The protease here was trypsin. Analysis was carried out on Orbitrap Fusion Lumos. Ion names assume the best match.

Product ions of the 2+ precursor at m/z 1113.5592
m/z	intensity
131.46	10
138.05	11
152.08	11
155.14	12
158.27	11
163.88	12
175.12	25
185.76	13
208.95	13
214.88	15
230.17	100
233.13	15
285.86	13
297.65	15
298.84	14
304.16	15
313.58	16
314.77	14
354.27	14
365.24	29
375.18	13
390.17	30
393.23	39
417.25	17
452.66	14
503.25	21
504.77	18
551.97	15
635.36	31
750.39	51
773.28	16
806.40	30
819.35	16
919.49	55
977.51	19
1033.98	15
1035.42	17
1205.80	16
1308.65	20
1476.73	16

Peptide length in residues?
It contains 16 residues.

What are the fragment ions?
175.12 is y1+, 304.16 is y2+, 417.25 is y3+, 806.40 is y6+, 919.49 is y7+, 1476.73 is y12+, 393.23 is b1+, 635.36 is b3+, 750.39 is b4+, 977.51 is b6+, 365.24 is a1+, 390.17 is internal PYE, 503.25 is internal LPYE, 230.17 is whole tag

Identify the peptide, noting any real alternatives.
#1 [+229.1629]-YLEDQVNTDLPYEIER: 99%

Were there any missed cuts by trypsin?
None present.